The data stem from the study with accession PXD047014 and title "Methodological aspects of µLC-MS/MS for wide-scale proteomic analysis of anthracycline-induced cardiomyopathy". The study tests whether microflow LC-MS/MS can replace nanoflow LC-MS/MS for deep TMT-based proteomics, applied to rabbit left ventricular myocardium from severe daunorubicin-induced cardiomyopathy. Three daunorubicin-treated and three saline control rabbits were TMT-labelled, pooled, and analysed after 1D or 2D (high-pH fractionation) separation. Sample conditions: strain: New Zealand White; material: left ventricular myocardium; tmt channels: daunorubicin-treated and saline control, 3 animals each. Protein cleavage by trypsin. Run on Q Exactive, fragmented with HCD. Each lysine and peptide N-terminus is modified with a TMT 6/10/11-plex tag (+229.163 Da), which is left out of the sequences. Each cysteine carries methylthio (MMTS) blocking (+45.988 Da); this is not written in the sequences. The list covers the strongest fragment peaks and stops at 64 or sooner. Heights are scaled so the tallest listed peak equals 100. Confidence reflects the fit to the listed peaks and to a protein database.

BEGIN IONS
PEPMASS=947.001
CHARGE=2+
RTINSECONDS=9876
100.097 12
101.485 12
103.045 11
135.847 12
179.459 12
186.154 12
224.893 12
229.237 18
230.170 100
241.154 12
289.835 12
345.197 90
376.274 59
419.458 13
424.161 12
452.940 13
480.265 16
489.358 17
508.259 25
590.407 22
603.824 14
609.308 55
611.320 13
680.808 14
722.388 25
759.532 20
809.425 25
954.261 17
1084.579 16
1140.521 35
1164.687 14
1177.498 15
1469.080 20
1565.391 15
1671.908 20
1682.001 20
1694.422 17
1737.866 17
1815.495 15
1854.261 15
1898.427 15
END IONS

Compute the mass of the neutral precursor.
Result 1891.987 Da; calc: (m/z − 1.00728) × 2.

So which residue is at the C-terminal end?
Lysine, K.

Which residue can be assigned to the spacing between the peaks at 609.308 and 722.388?
Between the peaks lies a gap of 113.080, matching leucine or isoleucine (L/I), for which the residue mass is 113.084.

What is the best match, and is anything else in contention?
  DYTLSSEDYTLK - 0.99

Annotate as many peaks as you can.
mz,ion
230.17,whole tag
345.20,b1
376.27,y1
480.27,a2
489.36,y2
508.26,b2
590.41,y3
609.31,b3
722.39,b4
809.43,b5
1084.58,y7
1140.52,b8

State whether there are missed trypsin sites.
None.